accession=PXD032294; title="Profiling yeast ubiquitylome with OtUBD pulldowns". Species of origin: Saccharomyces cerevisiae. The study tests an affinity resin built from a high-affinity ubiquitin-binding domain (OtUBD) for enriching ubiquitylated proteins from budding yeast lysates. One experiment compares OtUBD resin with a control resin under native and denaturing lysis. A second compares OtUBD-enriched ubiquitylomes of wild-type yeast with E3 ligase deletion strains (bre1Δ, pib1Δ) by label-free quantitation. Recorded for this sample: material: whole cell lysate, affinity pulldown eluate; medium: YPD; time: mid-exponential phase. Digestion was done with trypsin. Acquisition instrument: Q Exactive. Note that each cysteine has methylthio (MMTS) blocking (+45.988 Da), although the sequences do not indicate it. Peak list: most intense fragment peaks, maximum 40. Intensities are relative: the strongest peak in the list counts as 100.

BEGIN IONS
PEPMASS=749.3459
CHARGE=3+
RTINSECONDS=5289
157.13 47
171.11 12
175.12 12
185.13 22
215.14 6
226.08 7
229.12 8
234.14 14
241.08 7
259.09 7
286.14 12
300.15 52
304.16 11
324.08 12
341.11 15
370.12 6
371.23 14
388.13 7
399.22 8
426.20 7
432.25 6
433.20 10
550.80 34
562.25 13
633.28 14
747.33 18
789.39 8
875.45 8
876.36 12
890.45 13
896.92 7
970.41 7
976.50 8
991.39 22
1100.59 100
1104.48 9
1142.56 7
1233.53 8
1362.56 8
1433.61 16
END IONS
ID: AIEEELKAEELDENAEEER (confidence 0.99)
Molecular formula: C92H148N24O41
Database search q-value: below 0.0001
Protein match: ATP-dependent rRNA helicase SPB4 (SPB4, P25808)
Protein's organism: Saccharomyces cerevisiae
Observed mass: 2245.016 Da
Stretches of unproven order: A1-I2, E3-K7
Fragment ions:
mz,ion
157.13,a2
175.12,y1
185.13,b2
304.16,y2
370.12,int. EEE-H2O
371.23,int. ELK
388.13,int. EEE
433.20,y3
562.25,y4
633.28,y5
747.33,y6
876.36,y7
991.39,y8
1104.48,y9
1142.56,b10
1233.53,y10
1362.56,y11
1433.61,y12